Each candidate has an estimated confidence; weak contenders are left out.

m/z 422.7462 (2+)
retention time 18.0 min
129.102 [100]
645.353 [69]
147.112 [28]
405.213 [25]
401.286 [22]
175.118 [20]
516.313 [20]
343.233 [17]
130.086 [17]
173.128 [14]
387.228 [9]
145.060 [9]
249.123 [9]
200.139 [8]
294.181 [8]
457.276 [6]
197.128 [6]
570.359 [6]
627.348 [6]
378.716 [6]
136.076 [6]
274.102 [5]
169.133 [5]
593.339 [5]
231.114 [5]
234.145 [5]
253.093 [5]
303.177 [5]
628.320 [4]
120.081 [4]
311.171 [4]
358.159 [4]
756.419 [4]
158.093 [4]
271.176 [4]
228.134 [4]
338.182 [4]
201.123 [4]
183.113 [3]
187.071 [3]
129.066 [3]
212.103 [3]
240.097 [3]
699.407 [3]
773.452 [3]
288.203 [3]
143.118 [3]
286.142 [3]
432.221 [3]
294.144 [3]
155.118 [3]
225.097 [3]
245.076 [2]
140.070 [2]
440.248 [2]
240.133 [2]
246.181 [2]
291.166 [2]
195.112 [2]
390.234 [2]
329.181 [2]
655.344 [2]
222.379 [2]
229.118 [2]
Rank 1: AKEDLLR - 99%
Formula: C36H65N11O12 | Calculated mass: 843.4814 Da | Precursor error: -4.2 ppm | Explained intensity: 35% | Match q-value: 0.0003 | Protein: Sperm-associated antigen 16 protein (Spag16, Q8K450) | Position in protein: 175-181 | Organism: Mus musculus | Residues whose order the peaks leave open: none
Labelled peaks: {"y1-NH3": 158.093, "y1": 175.118, "b2-NH3": 183.113, "b2": 200.139, "y2-NH3": 271.176, "y2": 288.203, "b3-H2O": 311.171, "b3": 329.181, "int(EDL)": 358.159, "y6-NH3 2+": 378.716, "y6 2+": 387.228, "y3": 401.286, "y4": 516.313, "y5-H2O": 627.348, "y5": 645.353, "y6-NH3": 756.419, "y6": 773.452}
Probable second peptide in the scan: SGEINPVK, charge 2, m/z 422.23; its peaks: b2 145.060, y1 147.112, y2 246.181, b3 274.102, y3 343.233, y4 457.276, y5 570.359, y6 699.407

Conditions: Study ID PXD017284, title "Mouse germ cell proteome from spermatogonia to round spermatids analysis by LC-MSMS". The sample under study is from Mus musculus. Sample details: material: male germ cells; time: round spermatids; fraction: fraction 1. The digesting enzyme was trypsin. Instrument and fragmentation method: Q Exactive HF, HCD.